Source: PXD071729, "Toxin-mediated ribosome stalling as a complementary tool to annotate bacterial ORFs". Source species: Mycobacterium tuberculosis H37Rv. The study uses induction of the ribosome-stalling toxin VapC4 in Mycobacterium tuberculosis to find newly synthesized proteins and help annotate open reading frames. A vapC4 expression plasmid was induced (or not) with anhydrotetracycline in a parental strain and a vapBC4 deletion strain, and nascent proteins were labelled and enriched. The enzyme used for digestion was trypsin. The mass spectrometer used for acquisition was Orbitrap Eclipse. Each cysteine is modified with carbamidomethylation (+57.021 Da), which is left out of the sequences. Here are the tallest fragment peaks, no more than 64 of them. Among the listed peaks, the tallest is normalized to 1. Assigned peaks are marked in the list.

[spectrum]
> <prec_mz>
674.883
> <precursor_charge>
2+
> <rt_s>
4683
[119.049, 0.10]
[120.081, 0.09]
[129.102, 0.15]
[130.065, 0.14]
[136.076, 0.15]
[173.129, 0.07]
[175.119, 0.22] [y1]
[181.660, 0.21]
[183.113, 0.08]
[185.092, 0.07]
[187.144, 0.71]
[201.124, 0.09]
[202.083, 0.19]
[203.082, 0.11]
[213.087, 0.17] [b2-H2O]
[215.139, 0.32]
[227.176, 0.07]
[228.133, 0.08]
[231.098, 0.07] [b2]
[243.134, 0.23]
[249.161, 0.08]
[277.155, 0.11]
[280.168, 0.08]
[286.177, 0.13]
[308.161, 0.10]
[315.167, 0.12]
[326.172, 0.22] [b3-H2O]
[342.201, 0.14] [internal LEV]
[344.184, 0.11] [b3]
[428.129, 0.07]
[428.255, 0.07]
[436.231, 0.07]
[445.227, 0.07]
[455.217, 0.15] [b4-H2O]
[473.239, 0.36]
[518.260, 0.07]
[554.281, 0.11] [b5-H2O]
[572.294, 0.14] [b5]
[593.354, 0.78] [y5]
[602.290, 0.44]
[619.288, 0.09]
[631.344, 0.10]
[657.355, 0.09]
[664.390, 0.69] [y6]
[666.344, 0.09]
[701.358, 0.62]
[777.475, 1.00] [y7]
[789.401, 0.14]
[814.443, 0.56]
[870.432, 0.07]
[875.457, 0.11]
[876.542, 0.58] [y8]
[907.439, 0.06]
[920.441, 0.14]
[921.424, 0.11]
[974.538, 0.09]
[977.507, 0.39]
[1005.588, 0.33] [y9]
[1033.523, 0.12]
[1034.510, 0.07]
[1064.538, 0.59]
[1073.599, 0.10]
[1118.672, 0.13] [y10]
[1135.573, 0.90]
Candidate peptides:
#1 ETLEVIAPLAHR (0.99)
Modified residues: none
Elemental formula: C60H101N17O18
Monoisotopic mass: 1347.7510 Da
Backbone bonds with an ion: 7 of 11
Stretches of unproven order: E1-T2, P8-H11
Further peaks fit a co-eluting peptide: SNILMLGPTGCGK/2 at m/z 674.34, with b2 202.083, b3 315.167, b4 428.255, y6 619.288, y9 920.441, y10 1033.523